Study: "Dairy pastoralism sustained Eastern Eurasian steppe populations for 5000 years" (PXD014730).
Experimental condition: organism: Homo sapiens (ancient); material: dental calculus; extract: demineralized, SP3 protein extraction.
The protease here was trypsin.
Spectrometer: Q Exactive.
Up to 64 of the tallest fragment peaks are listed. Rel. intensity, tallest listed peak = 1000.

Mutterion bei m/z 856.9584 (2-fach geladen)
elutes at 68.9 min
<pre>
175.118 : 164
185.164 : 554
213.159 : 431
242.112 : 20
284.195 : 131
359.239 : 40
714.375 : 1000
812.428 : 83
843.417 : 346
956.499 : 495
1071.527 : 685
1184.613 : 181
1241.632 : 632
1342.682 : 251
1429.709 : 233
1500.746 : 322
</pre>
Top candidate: VIASTGLDLEPEELAR
Chance of being right: 0.99
Modifications: none; Share of listed intensity explained: 98%; Neutral mass: 1711.902 Da; Residues whose order the peaks leave open: V1-I2, P11-E13, L14-A15
Ion assignments: y1 = 175.12; a2 = 185.16; b2 = 213.16; b3 = 284.20; y3 = 359.24; y6 = 714.38; y7 = 843.42; y8 = 956.50; y9 = 1071.53; y10 = 1184.61; y11 = 1241.63; y12 = 1342.68; y13 = 1429.71; y14 = 1500.75